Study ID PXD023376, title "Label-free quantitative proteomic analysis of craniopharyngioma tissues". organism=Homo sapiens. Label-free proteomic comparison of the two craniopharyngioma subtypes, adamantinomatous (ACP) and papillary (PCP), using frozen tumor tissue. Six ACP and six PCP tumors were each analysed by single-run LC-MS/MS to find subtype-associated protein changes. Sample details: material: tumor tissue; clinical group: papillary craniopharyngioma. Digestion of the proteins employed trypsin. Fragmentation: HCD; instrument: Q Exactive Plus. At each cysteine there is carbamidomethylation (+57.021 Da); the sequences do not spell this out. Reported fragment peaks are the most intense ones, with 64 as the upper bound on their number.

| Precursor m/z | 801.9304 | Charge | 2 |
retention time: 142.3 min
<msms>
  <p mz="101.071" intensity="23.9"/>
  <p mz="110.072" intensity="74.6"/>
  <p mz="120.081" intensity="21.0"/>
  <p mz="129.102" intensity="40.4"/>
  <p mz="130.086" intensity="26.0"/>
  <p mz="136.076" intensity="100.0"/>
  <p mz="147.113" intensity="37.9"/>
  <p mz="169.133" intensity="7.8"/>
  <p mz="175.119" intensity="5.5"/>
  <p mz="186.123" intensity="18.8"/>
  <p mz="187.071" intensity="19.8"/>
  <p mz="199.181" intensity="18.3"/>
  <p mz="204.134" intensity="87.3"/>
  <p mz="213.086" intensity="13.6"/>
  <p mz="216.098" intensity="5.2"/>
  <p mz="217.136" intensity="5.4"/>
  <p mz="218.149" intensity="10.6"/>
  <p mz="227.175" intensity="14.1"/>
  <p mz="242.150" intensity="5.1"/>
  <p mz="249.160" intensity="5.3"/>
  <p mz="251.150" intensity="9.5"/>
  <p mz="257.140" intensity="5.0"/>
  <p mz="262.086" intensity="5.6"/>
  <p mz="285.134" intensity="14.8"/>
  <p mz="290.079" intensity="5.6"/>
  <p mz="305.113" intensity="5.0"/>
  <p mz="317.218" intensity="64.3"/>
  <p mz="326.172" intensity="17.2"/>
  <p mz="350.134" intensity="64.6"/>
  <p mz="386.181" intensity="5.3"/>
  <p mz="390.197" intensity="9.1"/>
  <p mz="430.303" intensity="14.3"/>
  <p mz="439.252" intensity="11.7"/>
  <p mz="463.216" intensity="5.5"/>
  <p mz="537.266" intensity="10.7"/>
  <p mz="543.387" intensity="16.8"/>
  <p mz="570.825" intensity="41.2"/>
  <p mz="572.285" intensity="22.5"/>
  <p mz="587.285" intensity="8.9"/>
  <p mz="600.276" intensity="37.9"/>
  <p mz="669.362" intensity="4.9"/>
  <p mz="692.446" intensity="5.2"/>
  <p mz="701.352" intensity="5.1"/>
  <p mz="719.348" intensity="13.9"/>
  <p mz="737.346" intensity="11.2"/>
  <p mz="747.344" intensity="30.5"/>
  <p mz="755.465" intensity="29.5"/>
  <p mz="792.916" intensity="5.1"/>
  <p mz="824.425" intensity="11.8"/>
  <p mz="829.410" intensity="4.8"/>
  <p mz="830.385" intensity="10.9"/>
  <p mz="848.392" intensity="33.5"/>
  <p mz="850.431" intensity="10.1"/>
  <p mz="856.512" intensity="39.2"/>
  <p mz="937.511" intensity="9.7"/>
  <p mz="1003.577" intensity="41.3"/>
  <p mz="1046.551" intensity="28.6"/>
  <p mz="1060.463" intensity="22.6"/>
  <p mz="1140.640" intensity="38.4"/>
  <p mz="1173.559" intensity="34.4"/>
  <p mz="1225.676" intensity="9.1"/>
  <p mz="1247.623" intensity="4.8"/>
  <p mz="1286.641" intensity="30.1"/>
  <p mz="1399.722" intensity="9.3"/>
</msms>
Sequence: GEYIHFTPDLLLGK - secure
Calculated monoisotopic mass: 1601.8453 Da
Explained intensity: 85%
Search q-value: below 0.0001
Order taken from the database: G1-E2, P8-D9
Fragment matches:
mz,ion
110.072,Imm-H
120.081,Imm-F
129.102,y1-H2O
130.086,y1-NH3
136.076,Imm-Y
147.113,y1
186.123,y2-H2O
187.071,b2
199.181,int(LL-CO)
204.134,y2
213.086,int(PD)
227.175,int(LL)
251.150,int(IH)
257.140,int(HF-CO)
285.134,int(HF)
317.218,y3
326.172,int(PDL)
350.134,b3
386.181,int(HFT)
430.303,y4
439.252,int(PDLL)
463.216,b4
543.387,y5
570.825,y10 2+
572.285,a5
587.285,b10 2+
600.276,b5
719.348,a6
747.344,b6
755.465,y7
792.916,p-H2O 2+
830.385,b7-H2O
848.392,b7
856.512,y8
1003.577,y9
1060.463,b9
1140.640,y10
1173.559,b10
1286.641,b11
1399.722,b12